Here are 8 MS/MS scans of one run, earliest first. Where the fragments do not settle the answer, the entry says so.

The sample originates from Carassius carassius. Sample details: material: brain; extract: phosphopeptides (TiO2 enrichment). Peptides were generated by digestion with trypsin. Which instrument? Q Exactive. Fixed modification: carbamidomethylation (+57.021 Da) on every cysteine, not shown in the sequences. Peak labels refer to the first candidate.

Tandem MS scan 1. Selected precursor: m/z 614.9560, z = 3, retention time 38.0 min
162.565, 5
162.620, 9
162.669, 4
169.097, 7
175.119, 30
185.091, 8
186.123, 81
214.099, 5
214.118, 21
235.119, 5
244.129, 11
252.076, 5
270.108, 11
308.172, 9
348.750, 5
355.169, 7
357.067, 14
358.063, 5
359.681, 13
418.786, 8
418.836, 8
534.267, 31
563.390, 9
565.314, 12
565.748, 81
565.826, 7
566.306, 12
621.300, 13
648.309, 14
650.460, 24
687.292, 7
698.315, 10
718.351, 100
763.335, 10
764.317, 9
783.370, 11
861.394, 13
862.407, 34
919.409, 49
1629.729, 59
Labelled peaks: y1 +R at 175.119; y4 +PFD at 534.267; y5 +S at 621.300; y6 +P at 718.351; y6^2 at 359.681; y8 +GS at 862.407; y15 at 1629.729; b2 +NV at 214.118; a2 at 186.123; int SP at 185.091; int LGH at 308.172
First choice: NVLGHM[Oxidation]QQGGSPSPFDR - 90%
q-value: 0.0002

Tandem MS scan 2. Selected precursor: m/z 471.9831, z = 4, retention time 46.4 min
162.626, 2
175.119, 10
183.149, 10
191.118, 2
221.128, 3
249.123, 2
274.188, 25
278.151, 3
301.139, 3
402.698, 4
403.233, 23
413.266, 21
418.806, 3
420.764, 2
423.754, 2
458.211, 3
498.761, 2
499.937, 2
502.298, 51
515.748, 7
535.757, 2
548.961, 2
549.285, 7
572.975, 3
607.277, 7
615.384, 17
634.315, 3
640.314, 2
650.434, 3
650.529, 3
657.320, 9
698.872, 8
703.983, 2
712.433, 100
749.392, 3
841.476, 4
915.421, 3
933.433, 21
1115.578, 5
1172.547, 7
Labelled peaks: y1 +R at 175.119; y2 +V at 274.188; y3 +E at 403.233; y4 +V at 502.298; y5 +I at 615.384; y6 +P at 712.433; y7 +E at 841.476; b6 at 634.315; y12-H3PO4^2 at 698.872; y13-H3PO4^2 at 749.392; b11-H3PO4 at 1172.547; int FT-CO at 221.128; int FT at 249.123
First choice: AAFTKDDS[Phospho]KEPIVEVR - 98%
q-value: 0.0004

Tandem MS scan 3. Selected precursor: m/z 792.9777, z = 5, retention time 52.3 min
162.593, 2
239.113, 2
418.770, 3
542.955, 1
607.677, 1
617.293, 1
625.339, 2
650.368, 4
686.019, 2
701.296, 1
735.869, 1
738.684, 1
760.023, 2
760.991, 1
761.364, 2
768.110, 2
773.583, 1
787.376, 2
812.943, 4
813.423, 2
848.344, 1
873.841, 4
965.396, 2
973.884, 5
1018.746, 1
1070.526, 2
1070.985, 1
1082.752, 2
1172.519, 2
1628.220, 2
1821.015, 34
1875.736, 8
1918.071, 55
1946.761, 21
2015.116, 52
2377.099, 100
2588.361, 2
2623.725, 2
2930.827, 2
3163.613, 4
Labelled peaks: y5 at 625.339; y14^2 at 812.943; y16 +PV at 1821.015; y16^3 at 607.677; y17 +P at 1918.071; y18 +P at 2015.116; b6 at 617.293; b8 +PV at 813.423; b16^2 at 873.841; b17 +E at 1875.736; b18 +A at 1946.761; b18^2 at 973.884; int HT at 239.113
First choice: KGSEQSPVKDDDDDDDEAPPPVVAPRPQHTISVYTR - 90%
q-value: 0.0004

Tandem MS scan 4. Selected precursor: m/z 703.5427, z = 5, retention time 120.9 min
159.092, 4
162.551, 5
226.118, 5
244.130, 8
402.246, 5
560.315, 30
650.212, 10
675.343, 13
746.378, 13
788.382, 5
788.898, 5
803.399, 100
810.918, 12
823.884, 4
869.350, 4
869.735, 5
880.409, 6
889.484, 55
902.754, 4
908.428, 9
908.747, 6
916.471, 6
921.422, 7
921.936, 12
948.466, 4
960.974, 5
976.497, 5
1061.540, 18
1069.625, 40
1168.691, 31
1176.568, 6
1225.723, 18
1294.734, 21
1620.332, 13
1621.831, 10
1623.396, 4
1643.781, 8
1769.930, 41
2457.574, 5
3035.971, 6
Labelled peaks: y3 +LNR at 402.246; y5 +SA at 560.315; y6 +D at 675.343; y7 +A at 746.378; y8 +G at 803.399; b10 at 1069.625; b11 +V at 1168.691; b12 +G at 1225.723; b17 at 1769.930; b13-H2O at 1294.734; int VGS-H2O at 226.118; int VGS at 244.130
First choice: KHGHLNIVGLVGSIDNDFCGTDM[Oxidation]TIGADSALNR - 90%
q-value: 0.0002

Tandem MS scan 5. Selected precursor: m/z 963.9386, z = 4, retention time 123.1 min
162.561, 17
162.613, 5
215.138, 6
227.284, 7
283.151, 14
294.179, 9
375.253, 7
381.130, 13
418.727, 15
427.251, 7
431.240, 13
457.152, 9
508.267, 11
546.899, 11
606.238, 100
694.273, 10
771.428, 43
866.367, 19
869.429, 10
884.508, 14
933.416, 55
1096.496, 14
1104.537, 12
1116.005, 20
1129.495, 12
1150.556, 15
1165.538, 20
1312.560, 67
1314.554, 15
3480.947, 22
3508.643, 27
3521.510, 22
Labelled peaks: y2 +FK at 294.179; y3 +H at 431.240; y7 at 933.416; y8 +Y at 1096.496; y10 +DT at 1312.560; y18^2 at 1104.537; b3 +GRS[Phospho] at 381.130; b5 +PQ at 606.238; b12^2 at 694.273; b3-H3PO4 at 283.151; b5-H3PO4 at 508.267; b20-H3PO4^2 at 1116.005; b21-H3PO4^2 at 1165.538; int VVID at 427.251
First choice: GRS[Phospho]PQPPAEEEEEEIDDKLVVIDTYNCDLHFK - 90%
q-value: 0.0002

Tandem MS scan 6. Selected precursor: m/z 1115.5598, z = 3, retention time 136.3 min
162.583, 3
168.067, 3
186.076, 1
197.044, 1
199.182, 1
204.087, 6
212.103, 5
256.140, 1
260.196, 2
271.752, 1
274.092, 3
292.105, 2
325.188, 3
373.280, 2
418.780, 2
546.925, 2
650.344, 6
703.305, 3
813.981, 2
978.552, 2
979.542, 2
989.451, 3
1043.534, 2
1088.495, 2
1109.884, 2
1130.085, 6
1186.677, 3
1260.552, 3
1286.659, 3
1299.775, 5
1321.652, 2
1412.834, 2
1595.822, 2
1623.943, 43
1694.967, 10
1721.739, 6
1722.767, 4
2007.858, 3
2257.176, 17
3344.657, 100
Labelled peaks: y2 +LK at 260.196; y3 +L at 373.280; y10 at 1186.677; y11 +L at 1299.775; y12 +I at 1412.834; y14 +PN at 1623.943; y15 +A at 1694.967; y18^2 +GGF at 978.552; y21 +GDE at 2257.176; b6 at 703.305; b9 +ATN at 989.451; b10 +V at 1088.495; b12 +GD at 1260.552; b17 at 1721.739; precursor-NH3^3 at 1109.884; precursor at 3344.657; int PNI at 325.188
First choice: [Gln->pyro-Glu]-QKYGQDATNVGDEGGFAPNILENKEALELLK - 90%
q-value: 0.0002

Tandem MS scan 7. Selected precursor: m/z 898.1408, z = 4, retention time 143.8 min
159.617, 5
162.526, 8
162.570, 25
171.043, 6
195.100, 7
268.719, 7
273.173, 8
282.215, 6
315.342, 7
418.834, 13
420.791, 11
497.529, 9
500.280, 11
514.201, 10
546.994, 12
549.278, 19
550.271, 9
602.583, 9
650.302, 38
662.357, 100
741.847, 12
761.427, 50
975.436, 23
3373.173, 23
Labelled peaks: y4 at 549.278; y5 +L at 662.357; y6 +V at 761.427; b9 at 975.436
First choice: KGPDLGEYDPLTQADS[Phospho]EDETEDDDLVLNYPR - 25%; else KGPDLGEYDPLTQADSEDET[Phospho]EDDDLVLNYPR - 15%; else KGPDLGEYDPLT[Phospho]QADSEDETEDDDLVLNYPR - 15%

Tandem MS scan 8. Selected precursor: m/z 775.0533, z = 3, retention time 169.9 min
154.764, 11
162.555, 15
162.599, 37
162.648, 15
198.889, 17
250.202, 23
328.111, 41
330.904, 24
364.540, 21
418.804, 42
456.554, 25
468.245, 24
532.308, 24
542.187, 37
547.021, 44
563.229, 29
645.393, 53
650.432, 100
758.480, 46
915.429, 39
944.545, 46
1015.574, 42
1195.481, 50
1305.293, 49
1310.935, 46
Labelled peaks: y5 at 532.308; y6 +I at 645.393; y7 +L at 758.480; y9 +DA at 944.545; y10 +A at 1015.574; b11 at 1195.481; b5-NH3 at 468.245
First choice: VLNTGS[Phospho]DVEEALADALINSALK - 60%; else VLNT[Phospho]GSDVEEALADALINSALK - 30%